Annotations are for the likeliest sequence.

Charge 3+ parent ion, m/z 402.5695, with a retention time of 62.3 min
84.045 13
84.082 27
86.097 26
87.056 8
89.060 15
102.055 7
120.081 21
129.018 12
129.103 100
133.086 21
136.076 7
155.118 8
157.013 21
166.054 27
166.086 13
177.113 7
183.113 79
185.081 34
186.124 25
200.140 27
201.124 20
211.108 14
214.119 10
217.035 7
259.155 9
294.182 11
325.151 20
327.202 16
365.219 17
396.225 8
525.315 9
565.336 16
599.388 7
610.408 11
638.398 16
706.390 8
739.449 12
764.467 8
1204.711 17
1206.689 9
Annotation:
E-H2O immonium 84.045
K-NH3 immonium 84.082
L/I immonium 86.097
N immonium 87.056
a1 102.055
F immonium 120.081
y1 166.086
y3++ 183.113
a2 201.124
b2-H2O 211.108
y2 294.182
b3-H2O 325.151
y3 365.219
y5 565.336
y7 764.467
Plausible peptides: {"EVNVAKSIAKF": "confident"}
Theoretical neutral mass: 1204.6816 Da | Mass error: +4.2 ppm | Bonds covered: 5 of 10 | Protein: FAST kinase domain-containing protein 1, mitochondrial (FASTKD1, Q53R41) | Protein positions: 227-237 | Protein's organism: Homo sapiens

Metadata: This sample is of Homo sapiens origin. Conditions of this sample: extract: MHC class I immunoprecipitated peptides. Which protease was used? None; the peptides were measured undigested. The instrument in this experiment was orbitrap.